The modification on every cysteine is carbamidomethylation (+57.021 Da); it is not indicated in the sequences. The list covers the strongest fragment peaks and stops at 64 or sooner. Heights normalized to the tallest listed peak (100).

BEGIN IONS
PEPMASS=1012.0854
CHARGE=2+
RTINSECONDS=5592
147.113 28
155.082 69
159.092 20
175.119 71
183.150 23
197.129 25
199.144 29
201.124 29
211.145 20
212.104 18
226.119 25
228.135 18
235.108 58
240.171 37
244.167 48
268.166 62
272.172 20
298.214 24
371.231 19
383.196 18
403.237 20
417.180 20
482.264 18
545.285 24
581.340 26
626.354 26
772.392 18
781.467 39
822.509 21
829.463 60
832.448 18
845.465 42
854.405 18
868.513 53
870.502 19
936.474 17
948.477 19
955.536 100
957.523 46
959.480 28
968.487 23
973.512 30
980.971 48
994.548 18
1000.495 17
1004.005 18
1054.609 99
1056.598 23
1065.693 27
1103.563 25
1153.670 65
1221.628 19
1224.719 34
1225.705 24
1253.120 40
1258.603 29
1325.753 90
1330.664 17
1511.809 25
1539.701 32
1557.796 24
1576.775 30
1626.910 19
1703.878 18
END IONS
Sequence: VVVVDSVTAVVSPLLGGQQR
Probability: 99%
Mods: none
Molecular formula: C89H155N25O28
Calculated mass: 2022.1473 Da
Error: +4.4 ppm
Backbone bonds with an ion: 11 of 19
Taxon: Homo sapiens
Stretches of unproven order: D5-V7, P13-L15, G16-Q19
What each peak is: 175.119 = y1; 545.285 = y5; 868.513 = y8; 955.536 = y9; 1054.609 = y10; 1153.670 = y11; 1224.719 = y12; 1325.753 = y13; 1626.910 = y16; 199.144 = b2; 298.214 = b3; 870.502 = b9; 581.340 = b6-H2O; 228.135 = int LGG; 371.231 = int VTAV

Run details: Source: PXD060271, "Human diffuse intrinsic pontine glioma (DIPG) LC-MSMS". Sample origin: Homo sapiens. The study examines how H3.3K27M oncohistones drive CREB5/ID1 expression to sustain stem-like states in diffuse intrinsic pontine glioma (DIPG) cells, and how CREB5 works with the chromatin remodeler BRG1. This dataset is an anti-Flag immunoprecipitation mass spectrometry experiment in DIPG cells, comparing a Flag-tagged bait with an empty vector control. Recorded for this sample: material: cells; extract: anti-Flag immunoprecipitation. Enzymatic digestion was performed using trypsin. Acquisition details: instrument Q Exactive HF, fragmentation HCD.